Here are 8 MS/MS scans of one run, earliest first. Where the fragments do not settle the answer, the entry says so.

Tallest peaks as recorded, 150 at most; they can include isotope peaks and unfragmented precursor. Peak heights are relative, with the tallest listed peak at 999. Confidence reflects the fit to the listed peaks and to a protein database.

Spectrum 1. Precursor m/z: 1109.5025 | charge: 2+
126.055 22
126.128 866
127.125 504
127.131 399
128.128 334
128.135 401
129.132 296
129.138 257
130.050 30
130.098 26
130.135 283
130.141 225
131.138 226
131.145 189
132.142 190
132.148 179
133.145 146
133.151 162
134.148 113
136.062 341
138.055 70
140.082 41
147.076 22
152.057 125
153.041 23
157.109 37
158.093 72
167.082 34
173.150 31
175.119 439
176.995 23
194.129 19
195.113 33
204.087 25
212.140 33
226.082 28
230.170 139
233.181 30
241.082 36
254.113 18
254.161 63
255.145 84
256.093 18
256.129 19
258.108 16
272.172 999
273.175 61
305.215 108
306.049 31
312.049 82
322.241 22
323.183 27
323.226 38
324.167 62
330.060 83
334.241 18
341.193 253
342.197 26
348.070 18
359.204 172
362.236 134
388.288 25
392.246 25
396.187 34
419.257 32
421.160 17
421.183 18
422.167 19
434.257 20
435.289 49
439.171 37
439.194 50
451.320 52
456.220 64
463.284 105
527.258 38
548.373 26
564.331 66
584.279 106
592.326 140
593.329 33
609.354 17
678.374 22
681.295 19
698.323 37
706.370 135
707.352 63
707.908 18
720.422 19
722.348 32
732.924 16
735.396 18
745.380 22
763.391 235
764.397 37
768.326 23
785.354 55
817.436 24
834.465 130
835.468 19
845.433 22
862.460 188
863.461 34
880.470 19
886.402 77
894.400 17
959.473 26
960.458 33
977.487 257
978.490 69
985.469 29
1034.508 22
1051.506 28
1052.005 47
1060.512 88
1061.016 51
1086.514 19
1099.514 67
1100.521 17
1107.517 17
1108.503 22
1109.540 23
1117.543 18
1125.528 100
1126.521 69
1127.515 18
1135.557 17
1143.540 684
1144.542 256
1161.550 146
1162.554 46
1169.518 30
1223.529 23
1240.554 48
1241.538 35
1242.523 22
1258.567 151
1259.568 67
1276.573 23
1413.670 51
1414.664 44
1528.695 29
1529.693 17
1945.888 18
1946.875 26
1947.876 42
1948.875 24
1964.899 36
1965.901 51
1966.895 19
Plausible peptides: {"(+304.21)-GTENGVN(+0.98)GTVTSNGADS(+79.97)PR": "90%"}
Mods: a TMTpro tag on the N-terminus, deamidation on N7 and phosphorylation on S17
Error: +1.5 ppm
Fragment annotation:
y1: 175.119
y2: 272.172
y3: 439.171
b1: 362.236
b2: 463.284
b3: 592.326
b4: 706.370
b5: 763.391
b6: 862.460
b7: 977.487
b8: 1034.508
b9: 1135.557
y1-18: 157.109
y1-17: 158.093
y2-18: 254.161
y2-17: 255.145
y3-98: 341.193
y3-18: 421.160
y4-98: 456.220
y5-98: 527.258
y6-98: 584.279
y7-98: 698.323
y8-98: 785.354
y9-98: 886.402
y10-98: 985.469
y11-98: 1086.514
y12-98: 1143.540
y13-98: 1258.567
y16-98: 1528.695
b5-18: 745.380
b6-17: 845.433
b7-18: 959.473
b7-17: 960.458
b9-18: 1117.543
a1: 334.241
a2: 435.289
a3: 564.331
a4: 678.374
a5: 735.396
a6: 834.465
prec-98^2: 1060.512
cleaved tag: 305.215
tag reporter: 126.128
tag reporter: 127.125
tag reporter: 127.131
tag reporter: 128.128
tag reporter: 128.135
tag reporter: 129.132
tag reporter: 129.138
tag reporter: 130.135
tag reporter: 130.141
tag reporter: 131.138
tag reporter: 131.145
tag reporter: 132.142
tag reporter: 132.148
tag reporter: 133.145
tag reporter: 133.151
tag reporter: 134.148
y2 iso1: 273.175
y3-98 iso1: 342.197
b3 iso1: 593.329
b5 iso1: 764.397
a6 iso1: 835.468
b6 iso1: 863.461
b7 iso1: 978.490
prec-98^2 iso1: 1061.016
y12-98 iso1: 1144.542
y13-98 iso1: 1259.568
y16-98 iso1: 1529.693

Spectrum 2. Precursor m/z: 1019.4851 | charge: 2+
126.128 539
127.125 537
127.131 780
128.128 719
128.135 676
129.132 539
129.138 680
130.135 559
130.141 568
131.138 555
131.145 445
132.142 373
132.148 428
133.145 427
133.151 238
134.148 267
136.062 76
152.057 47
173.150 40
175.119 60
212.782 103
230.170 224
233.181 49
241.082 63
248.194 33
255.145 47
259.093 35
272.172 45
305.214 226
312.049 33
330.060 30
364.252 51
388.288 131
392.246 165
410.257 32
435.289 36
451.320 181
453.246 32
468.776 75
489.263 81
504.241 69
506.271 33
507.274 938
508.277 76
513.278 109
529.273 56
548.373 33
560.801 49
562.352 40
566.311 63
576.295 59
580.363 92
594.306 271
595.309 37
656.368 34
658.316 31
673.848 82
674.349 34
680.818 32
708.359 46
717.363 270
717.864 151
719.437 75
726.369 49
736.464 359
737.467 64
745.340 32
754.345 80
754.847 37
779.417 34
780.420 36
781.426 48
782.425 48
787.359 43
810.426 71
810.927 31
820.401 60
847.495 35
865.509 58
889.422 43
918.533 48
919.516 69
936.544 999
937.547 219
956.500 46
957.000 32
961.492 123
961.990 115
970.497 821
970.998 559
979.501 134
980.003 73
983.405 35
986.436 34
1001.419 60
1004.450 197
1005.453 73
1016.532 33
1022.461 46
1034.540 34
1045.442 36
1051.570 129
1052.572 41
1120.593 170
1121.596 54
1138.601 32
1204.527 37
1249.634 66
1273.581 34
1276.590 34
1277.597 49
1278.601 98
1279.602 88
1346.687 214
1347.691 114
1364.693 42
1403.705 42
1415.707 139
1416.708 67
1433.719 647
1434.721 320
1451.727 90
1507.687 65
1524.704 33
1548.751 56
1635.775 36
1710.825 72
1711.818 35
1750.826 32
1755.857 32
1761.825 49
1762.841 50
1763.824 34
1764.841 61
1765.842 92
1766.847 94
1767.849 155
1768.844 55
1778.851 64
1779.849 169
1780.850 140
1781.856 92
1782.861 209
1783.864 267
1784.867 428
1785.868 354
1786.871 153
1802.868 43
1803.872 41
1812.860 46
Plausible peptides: {"(+304.21)-SDSRS(+79.97)SFRSHFSPR picked at isotope +1": "20%", "(+304.21)-DSSRSSFRSHFS(+79.97)PR picked at isotope +1": "15%", "(+304.21)-DSSRS(+79.97)SFRSHFSPR picked at isotope +1": "10%", "(+304.21)-DSSRSS(+79.97)FRSHFSPR picked at isotope +1": "10%"}
Fragment annotation, taking the likeliest candidate:
y1: 175.119
y2: 272.172
y4: 506.271
b1: 392.246
b2: 507.274
b3: 594.306
y2-17: 255.145
b2-18: 489.263
b3-18: 576.295
b6-18: 986.436
b10-98: 1433.719
b10-98^2: 717.363
a1: 364.252
a3: 566.311
cleaved tag: 305.214
tag reporter: 126.128
tag reporter: 127.125
tag reporter: 127.131
tag reporter: 128.128
tag reporter: 128.135
tag reporter: 129.132
tag reporter: 129.138
tag reporter: 130.135
tag reporter: 130.141
tag reporter: 131.138
tag reporter: 131.145
tag reporter: 132.142
tag reporter: 132.148
tag reporter: 133.145
tag reporter: 133.151
tag reporter: 134.148
b2 iso1: 508.277
b3 iso1: 595.309
b10-98^2 iso1: 717.864
b10-98 iso1: 1434.721

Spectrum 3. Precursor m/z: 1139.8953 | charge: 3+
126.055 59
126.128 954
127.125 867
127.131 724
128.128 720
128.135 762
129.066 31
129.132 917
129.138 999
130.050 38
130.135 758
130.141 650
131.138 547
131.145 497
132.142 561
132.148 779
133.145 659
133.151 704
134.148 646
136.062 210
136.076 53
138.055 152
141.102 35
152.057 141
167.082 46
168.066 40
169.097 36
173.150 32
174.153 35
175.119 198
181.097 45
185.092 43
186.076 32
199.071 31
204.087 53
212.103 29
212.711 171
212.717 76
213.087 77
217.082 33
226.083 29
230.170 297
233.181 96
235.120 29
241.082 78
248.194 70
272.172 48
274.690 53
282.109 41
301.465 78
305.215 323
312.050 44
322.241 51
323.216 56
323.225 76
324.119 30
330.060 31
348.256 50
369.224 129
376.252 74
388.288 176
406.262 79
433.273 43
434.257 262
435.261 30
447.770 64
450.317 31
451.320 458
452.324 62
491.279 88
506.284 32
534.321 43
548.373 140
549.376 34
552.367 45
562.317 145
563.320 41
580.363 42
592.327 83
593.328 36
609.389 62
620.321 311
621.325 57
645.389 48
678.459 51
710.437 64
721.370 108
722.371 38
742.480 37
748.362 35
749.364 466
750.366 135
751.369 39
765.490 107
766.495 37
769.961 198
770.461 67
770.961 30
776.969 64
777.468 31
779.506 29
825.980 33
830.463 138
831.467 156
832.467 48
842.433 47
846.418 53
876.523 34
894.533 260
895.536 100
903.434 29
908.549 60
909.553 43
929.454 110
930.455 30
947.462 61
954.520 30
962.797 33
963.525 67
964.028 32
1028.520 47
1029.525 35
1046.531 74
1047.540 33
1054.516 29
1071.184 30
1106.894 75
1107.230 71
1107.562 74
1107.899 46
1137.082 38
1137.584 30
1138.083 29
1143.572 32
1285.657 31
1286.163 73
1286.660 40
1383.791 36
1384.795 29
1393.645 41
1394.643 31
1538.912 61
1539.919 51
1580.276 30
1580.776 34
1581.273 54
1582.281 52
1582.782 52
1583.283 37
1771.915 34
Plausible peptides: {"(+304.21)-EGEEPTVYS(+79.97)DDEEPK(+304.21)DETARK(+304.21) picked at isotope +1": "99%"}
Mods: a TMTpro tag on the N-terminus, phosphorylation on S9, a TMTpro tag on K15 and a TMTpro tag on K21
Fragment annotation:
y1: 451.320
y3: 678.459
y4: 779.506
y5: 908.549
y8^2: 776.969
y11^2: 963.525
b1: 434.257
b2: 491.279
b3: 620.321
b4: 749.364
b5: 846.418
b6: 947.462
b7: 1046.531
y11-18^2: 954.520
y14-98^2: 1137.082
y17-98^2: 1285.657
b6-18: 929.454
b7-18: 1028.520
b10-98: 1393.645
a1: 406.262
a3: 592.327
a4: 721.370
prec-98^3: 1106.894
int(PK(+304.21)D): 645.389
immonium Y: 136.076
cleaved tag: 305.215
tag reporter: 126.128
tag reporter: 127.125
tag reporter: 127.131
tag reporter: 128.128
tag reporter: 128.135
tag reporter: 129.132
tag reporter: 129.138
tag reporter: 130.135
tag reporter: 130.141
tag reporter: 131.138
tag reporter: 131.145
tag reporter: 132.142
tag reporter: 132.148
tag reporter: 133.145
tag reporter: 133.151
tag reporter: 134.148
b1 iso1: 435.261
y1 iso1: 452.324
a3 iso1: 593.328
b3 iso1: 621.325
a4 iso1: 722.371
b4 iso1: 750.366
b4 iso2: 751.369
y8^2 iso1: 777.468
y5 iso1: 909.553
b6-18 iso1: 930.455
y11^2 iso1: 964.028
b7-18 iso1: 1029.525
b7 iso1: 1047.540
prec-98^3 iso1: 1107.230
prec-98^3 iso2: 1107.562
prec-98^3 iso3: 1107.899
y14-98^2 iso1: 1137.584
y14-98^2 iso2: 1138.083
y17-98^2 iso1: 1286.163
y17-98^2 iso2: 1286.660
b10-98 iso1: 1394.643

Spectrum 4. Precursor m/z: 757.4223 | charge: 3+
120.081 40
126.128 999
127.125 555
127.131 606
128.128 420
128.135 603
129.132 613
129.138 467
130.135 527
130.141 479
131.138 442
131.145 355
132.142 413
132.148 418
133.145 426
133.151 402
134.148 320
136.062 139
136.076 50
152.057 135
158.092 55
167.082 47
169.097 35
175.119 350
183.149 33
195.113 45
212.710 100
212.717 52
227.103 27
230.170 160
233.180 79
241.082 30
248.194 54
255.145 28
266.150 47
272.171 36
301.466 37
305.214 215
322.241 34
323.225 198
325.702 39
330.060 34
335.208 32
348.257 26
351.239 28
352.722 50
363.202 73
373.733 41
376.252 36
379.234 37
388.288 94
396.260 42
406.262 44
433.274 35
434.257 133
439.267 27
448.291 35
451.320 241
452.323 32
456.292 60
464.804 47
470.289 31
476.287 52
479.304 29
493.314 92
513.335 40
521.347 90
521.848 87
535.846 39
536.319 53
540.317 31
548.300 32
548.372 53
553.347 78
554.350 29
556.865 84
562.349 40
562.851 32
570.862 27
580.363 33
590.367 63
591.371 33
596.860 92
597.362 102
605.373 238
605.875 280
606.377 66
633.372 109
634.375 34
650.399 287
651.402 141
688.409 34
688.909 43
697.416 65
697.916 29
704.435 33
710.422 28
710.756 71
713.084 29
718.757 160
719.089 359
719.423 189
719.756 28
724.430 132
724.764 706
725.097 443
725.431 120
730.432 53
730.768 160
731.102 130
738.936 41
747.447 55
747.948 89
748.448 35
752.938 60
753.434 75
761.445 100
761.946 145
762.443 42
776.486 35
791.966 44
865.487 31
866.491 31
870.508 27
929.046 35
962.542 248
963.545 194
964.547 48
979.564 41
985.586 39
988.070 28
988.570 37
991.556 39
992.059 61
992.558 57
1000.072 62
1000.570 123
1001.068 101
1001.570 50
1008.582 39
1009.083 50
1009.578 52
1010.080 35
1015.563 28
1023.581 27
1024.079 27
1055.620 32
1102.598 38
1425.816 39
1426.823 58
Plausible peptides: {"(+304.21)-ERRPLIAS(+79.97)PSQPPPALR picked at isotope +1": "99%"}
Mods: a TMTpro tag on the N-terminus and phosphorylation on S8
Fragment annotation:
y1: 175.119
y4: 456.292
y5: 553.347
y6: 650.399
y6^2: 325.702
y8: 865.487
y9: 962.542
b1: 434.257
b3^2: 373.733
b7^2: 570.862
y1-17: 158.092
y4-17: 439.267
y5-17: 536.319
y6-17: 633.372
y11-98: 1102.598
y14-98: 1425.816
b5-17^2: 470.289
b7-17^2: 562.349
b8-98^2: 605.373
b10-98^2: 697.416
a1: 406.262
prec-98^3: 724.430
int(PPA): 266.150
int(PPPA): 363.202
int(PPAL): 379.234
int(PPPAL): 476.287
cleaved tag: 305.214
tag reporter: 126.128
tag reporter: 127.125
tag reporter: 127.131
tag reporter: 128.128
tag reporter: 128.135
tag reporter: 129.132
tag reporter: 129.138
tag reporter: 130.135
tag reporter: 130.141
tag reporter: 131.138
tag reporter: 131.145
tag reporter: 132.142
tag reporter: 132.148
tag reporter: 133.145
tag reporter: 133.151
tag reporter: 134.148
y5 iso1: 554.350
b7-17^2 iso1: 562.851
b8-98^2 iso1: 605.875
b8-98^2 iso2: 606.377
y6-17 iso1: 634.375
y6 iso1: 651.402
b10-98^2 iso1: 697.916
prec-98^3 iso1: 724.764
prec-98^3 iso2: 725.097
prec-98^3 iso3: 725.431
y8 iso1: 866.491
y9 iso1: 963.545
y9 iso2: 964.547
y14-98 iso1: 1426.823

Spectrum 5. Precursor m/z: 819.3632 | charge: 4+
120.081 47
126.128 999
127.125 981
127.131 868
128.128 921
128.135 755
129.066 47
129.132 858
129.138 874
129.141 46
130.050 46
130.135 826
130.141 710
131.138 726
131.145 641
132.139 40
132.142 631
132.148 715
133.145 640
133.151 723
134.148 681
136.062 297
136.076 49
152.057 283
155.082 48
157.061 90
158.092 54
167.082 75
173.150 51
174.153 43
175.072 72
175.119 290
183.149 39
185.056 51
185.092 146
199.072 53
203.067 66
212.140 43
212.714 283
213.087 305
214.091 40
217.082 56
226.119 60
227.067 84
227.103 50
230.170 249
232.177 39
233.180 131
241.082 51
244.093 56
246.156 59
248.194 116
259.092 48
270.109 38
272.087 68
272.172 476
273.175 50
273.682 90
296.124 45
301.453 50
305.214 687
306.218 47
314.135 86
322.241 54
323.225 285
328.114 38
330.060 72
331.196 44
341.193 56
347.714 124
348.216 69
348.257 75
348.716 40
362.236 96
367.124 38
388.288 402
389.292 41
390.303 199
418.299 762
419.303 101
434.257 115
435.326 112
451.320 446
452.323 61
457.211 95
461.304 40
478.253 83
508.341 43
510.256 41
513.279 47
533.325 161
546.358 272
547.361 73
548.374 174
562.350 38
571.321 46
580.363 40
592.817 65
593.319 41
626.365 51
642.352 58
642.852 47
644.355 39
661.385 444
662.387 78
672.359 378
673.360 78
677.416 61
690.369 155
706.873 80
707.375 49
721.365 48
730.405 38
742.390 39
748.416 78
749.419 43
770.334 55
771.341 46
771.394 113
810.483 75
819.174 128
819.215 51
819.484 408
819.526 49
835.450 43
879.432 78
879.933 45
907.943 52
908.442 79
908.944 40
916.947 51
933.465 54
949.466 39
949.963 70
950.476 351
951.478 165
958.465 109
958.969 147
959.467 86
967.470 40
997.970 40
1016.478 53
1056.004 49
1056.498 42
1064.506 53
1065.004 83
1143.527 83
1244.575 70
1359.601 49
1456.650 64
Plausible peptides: {"(+304.21)-LQDSSDPDTGSEEEVSSRLS(+79.97)PPHS(+79.97)PR picked at isotope +1": "50%", "(+304.21)-LQDSSDPDT(+79.97)GSEEEVSSRLSPPHS(+79.97)PR picked at isotope +1": "15%", "(+304.21)-LQDSSDPDTGSEEEVSS(+79.97)RLSPPHS(+79.97)PR picked at isotope +1": "5%", "(+304.21)-LQDSSDPDTGS(+79.97)EEEVSSRLSPPHS(+79.97)PR picked at isotope +1": "5%"}
Fragment annotation, taking the likeliest candidate:
y1: 175.119
y2: 272.172
y6: 770.334
b1: 418.299
b2: 546.358
b3: 661.385
b4: 748.416
b5: 835.450
b6: 950.476
y1-17: 158.092
y3-98: 341.193
y4-98: 478.253
y6-98: 672.359
b3-17: 644.355
b4-18: 730.405
a1: 390.303
int(PDT-18): 296.124
int(PDT): 314.135
int(DPD): 328.114
cleaved tag: 305.214
tag reporter: 126.128
tag reporter: 127.125
tag reporter: 127.131
tag reporter: 128.128
tag reporter: 128.135
tag reporter: 129.132
tag reporter: 129.138
tag reporter: 129.141
tag reporter: 130.135
tag reporter: 130.141
tag reporter: 131.138
tag reporter: 131.145
tag reporter: 132.139
tag reporter: 132.142
tag reporter: 132.148
tag reporter: 133.145
tag reporter: 133.151
tag reporter: 134.148
y2 iso1: 273.175
cleaved tag iso1: 306.218
b1 iso1: 419.303
b2 iso1: 547.361
b3 iso1: 662.387
y6-98 iso1: 673.360
b4 iso1: 749.419
y6 iso1: 771.341
b6 iso1: 951.478

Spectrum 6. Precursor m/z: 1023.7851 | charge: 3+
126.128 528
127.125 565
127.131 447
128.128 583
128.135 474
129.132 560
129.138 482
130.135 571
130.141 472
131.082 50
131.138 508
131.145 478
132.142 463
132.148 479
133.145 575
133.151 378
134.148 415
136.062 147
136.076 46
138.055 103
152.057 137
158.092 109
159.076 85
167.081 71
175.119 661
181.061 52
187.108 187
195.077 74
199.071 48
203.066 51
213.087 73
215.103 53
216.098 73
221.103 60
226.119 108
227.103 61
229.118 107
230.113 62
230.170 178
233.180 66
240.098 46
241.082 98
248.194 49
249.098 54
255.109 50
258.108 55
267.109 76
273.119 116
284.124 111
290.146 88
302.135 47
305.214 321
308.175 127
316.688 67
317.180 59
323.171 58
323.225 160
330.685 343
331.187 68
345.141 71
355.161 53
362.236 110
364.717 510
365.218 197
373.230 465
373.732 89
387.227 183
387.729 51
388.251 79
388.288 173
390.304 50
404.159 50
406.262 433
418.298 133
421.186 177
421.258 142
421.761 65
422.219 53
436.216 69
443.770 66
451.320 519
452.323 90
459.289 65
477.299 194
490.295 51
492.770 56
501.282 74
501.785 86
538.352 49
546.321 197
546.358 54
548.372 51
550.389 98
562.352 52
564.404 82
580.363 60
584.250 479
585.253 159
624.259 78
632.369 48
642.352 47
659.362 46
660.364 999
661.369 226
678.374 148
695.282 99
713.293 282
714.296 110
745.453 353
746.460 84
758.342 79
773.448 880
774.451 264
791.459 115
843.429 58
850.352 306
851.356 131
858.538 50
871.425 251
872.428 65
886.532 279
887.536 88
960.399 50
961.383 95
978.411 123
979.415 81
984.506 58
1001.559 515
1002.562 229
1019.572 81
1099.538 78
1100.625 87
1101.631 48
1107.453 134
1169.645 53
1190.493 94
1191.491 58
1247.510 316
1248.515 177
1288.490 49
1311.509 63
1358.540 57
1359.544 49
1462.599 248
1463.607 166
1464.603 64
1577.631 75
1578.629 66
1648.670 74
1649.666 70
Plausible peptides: {"(+304.21)-TAS(+79.97)NIIDVSAADSQGM(+15.99)EQHEYMDR picked at isotope +1": "98%"}
Mods: a TMTpro tag on the N-terminus, phosphorylation on S3 and oxidation on M16
Fragment annotation:
y1: 175.119
y2: 290.146
y3: 421.186
y4: 584.250
y5: 713.293
y6: 850.352
y7: 978.411
y8: 1107.453
y10: 1311.509
b1: 406.262
b2: 477.299
b4: 758.342
b5: 871.425
b6: 984.506
b7: 1099.538
y1-17: 158.092
y2-17: 273.119
y3-17: 404.159
y5-18: 695.282
y7-18: 960.399
y7-17: 961.383
y9-64: 1190.493
y10-64: 1247.510
y12-64: 1462.599
y13-64: 1577.631
y14-64: 1648.670
b2-18: 459.289
b3-98: 546.321
b4-98: 660.364
b5-98: 773.448
b6-98: 886.532
b7-98: 1001.559
b8-98: 1100.625
a5: 843.429
int(SA-28): 131.082
int(SA): 159.076
int(VS): 187.108
int(DS): 203.066
int(DV): 215.103
int(SQ): 216.098
int(ID): 229.118
int(SAA): 230.113
int(EQ-18): 240.098
int(HE-18): 249.098
int(EQ): 258.108
int(HE): 267.109
int(DVS-18): 284.124
int(DVS): 302.135
int(SAAD): 345.141
immonium Y: 136.076
cleaved tag: 305.214
tag reporter: 126.128
tag reporter: 127.125
tag reporter: 127.131
tag reporter: 128.128
tag reporter: 128.135
tag reporter: 129.132
tag reporter: 129.138
tag reporter: 130.135
tag reporter: 130.141
tag reporter: 131.138
tag reporter: 131.145
tag reporter: 132.142
tag reporter: 132.148
tag reporter: 133.145
tag reporter: 133.151
tag reporter: 134.148
y4 iso1: 585.253
b4-98 iso1: 661.369
y5 iso1: 714.296
b5-98 iso1: 774.451
y6 iso1: 851.356
b5 iso1: 872.428
b6-98 iso1: 887.536
y7 iso1: 979.415
b7-98 iso1: 1002.562
b8-98 iso1: 1101.631
y9-64 iso1: 1191.491
y10-64 iso1: 1248.515
y12-64 iso1: 1463.607
y12-64 iso2: 1464.603
y13-64 iso1: 1578.629
y14-64 iso1: 1649.666

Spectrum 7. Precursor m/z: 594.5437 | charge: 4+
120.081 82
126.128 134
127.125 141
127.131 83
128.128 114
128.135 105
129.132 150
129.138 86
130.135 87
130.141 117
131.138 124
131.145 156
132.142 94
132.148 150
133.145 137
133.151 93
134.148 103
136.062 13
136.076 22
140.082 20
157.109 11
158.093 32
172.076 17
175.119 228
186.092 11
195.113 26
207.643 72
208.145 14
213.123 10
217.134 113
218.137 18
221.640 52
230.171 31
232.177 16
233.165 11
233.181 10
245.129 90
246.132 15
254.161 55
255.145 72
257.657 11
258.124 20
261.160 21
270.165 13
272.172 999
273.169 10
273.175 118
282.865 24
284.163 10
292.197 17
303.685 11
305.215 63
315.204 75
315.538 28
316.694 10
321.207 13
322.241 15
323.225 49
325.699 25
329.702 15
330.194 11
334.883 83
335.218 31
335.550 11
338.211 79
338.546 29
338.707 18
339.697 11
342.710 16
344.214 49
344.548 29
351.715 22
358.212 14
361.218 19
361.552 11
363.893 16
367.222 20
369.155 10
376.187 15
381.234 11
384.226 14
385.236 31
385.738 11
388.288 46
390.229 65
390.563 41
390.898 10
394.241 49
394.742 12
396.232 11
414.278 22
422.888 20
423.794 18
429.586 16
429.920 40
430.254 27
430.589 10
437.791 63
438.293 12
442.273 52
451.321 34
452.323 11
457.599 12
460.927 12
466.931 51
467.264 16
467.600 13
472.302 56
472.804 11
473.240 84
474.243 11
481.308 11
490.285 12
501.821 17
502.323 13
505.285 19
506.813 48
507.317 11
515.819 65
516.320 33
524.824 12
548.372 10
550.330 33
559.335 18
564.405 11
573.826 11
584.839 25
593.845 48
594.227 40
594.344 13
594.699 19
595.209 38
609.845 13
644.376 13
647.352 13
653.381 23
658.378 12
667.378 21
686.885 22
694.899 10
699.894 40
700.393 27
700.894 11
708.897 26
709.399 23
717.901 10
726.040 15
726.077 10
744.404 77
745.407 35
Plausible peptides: {"(+304.21)-HK(+304.21)S(+79.97)SSSFT(+79.97)PFIDPR picked at isotope +1": "30%", "(+304.21)-HK(+304.21)SS(+79.97)SSFT(+79.97)PFIDPR picked at isotope +1": "15%", "(+304.21)-HK(+304.21)SSS(+79.97)SFT(+79.97)PFIDPR picked at isotope +1": "10%", "(+304.21)-HK(+304.21)S(+79.97)SSS(+79.97)FTPFIDPR picked at isotope +1": "5%"}
Fragment annotation, taking the likeliest candidate:
y1: 175.119
y2: 272.172
y5: 647.352
y6: 744.404
b1: 442.273
b1^2: 221.640
b2^2: 437.791
b2^3: 292.197
y1-18: 157.109
y1-17: 158.093
y2-18: 254.161
y2-17: 255.145
b3-98^2: 472.302
b4-98^2: 515.819
b5-98^2: 559.335
a1: 414.278
int(PF-28): 217.134
int(FI-28): 233.165
int(PF): 245.129
int(FI): 261.160
int(PFI): 358.212
int(FID): 376.187
int(PFID): 473.240
immonium F: 120.081
cleaved tag: 305.215
tag reporter: 126.128
tag reporter: 127.125
tag reporter: 127.131
tag reporter: 128.128
tag reporter: 128.135
tag reporter: 129.132
tag reporter: 129.138
tag reporter: 130.135
tag reporter: 130.141
tag reporter: 131.138
tag reporter: 131.145
tag reporter: 132.142
tag reporter: 132.148
tag reporter: 133.145
tag reporter: 133.151
tag reporter: 134.148
int(PF-28) iso1: 218.137
int(PF) iso1: 246.132
y2 iso1: 273.175
b2^2 iso1: 438.293
b3-98^2 iso1: 472.804
int(PFID) iso1: 474.243
b4-98^2 iso1: 516.320
y6 iso1: 745.407

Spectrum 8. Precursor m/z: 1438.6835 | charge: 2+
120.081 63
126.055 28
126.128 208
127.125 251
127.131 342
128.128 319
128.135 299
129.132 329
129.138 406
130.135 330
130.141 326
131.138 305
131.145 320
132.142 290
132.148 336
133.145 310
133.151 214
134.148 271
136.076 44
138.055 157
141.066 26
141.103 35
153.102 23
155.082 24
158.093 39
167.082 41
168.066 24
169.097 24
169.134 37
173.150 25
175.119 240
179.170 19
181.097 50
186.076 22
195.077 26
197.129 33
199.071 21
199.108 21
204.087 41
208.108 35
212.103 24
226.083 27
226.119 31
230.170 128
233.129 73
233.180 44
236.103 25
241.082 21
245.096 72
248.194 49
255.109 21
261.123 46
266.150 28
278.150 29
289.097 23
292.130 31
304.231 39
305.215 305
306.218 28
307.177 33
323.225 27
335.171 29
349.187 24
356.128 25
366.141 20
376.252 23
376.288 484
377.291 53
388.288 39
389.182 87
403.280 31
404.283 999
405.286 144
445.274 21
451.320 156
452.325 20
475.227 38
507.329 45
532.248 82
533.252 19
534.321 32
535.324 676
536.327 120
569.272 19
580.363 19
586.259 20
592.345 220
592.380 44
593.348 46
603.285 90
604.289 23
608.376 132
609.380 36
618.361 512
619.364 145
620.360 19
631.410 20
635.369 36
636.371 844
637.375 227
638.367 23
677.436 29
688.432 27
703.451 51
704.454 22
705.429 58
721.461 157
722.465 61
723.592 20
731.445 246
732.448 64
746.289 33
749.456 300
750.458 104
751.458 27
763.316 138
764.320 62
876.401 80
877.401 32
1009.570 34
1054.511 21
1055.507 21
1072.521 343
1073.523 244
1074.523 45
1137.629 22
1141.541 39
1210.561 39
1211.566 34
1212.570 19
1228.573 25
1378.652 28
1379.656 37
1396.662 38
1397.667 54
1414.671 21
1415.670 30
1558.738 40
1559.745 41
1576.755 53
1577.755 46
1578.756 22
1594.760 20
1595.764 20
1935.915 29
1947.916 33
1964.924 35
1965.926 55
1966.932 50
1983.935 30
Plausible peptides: {"(+304.21)-VMTIPYQPM(+15.99)PASS(+79.97)PVIC(+57.02)AGGQDR picked at isotope +1": "95%"}
Mods: a TMTpro tag on the N-terminus, oxidation on M9, phosphorylation on S13 and carbamidomethylation on C17
Fragment annotation:
y1: 175.119
y4: 475.227
y5: 532.248
y6: 603.285
y7: 763.316
y8: 876.401
y10: 1072.521
b1: 404.283
b2: 535.324
b3: 636.371
b4: 749.456
b6: 1009.570
b7: 1137.629
y1-17: 158.093
y6-17: 586.259
y7-17: 746.289
y10-18: 1054.511
y11-98: 1141.541
y12-98: 1228.573
y14-98: 1396.662
b3-18: 618.361
b4-18: 731.445
a1: 376.288
a2: 507.329
a3: 608.376
a4: 721.461
int(PA-28): 141.103
int(PA): 169.097
int(PV-28): 169.134
int(PV): 197.129
int(QP): 226.119
int(PY-28): 233.129
int(PM(+15.99)): 245.096
int(PY): 261.123
int(C(+57.02)AG): 289.097
int(YQ): 292.130
int(PYQ): 389.182
immonium Y: 136.076
cleaved tag: 305.215
tag reporter: 126.128
tag reporter: 127.125
tag reporter: 127.131
tag reporter: 128.128
tag reporter: 128.135
tag reporter: 129.132
tag reporter: 129.138
tag reporter: 130.135
tag reporter: 130.141
tag reporter: 131.138
tag reporter: 131.145
tag reporter: 132.142
tag reporter: 132.148
tag reporter: 133.145
tag reporter: 133.151
tag reporter: 134.148
cleaved tag iso1: 306.218
a1 iso1: 377.291
b1 iso1: 405.286
y5 iso1: 533.252
b2 iso1: 536.327
y6 iso1: 604.289
a3 iso1: 609.380
b3-18 iso1: 619.364
b3 iso1: 637.375
a4 iso1: 722.465
b4-18 iso1: 732.448
b4 iso1: 750.458
b4 iso2: 751.458
y7 iso1: 764.320
y8 iso1: 877.401
y10-18 iso1: 1055.507
y10 iso1: 1073.523
y10 iso2: 1074.523
y14-98 iso1: 1397.667

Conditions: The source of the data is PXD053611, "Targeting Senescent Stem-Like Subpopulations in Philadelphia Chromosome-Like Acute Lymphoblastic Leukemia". The analysed material came from Mus musculus. The study looks for mechanisms of therapeutic escape in CRLF2-rearranged Ph-like acute lymphoblastic leukemia patient-derived xenografts treated in vivo with the JAK inhibitor ruxolitinib. Leukemia cells harvested at five treatment timepoints from two xenograft models were combined in one TMT16 phosphoproteomics pool. The pool was fractionated, and each run is one fraction. Sample details: run type: fraction series; material: leukemia cells from xenograft; health: CRLF2-rearranged Ph-like B-cell acute lymphoblastic leukemia; treatment: ruxolitinib in vivo; extract: TiO2 phosphopeptide enrichment; mixed channels: ruxolitinib 0, 3, 7, 28, 56 days in two xenograft models; fraction: 7. Protein cleavage by trypsin. The instrument was Q Exactive HF, and the fragmentation method was HCD.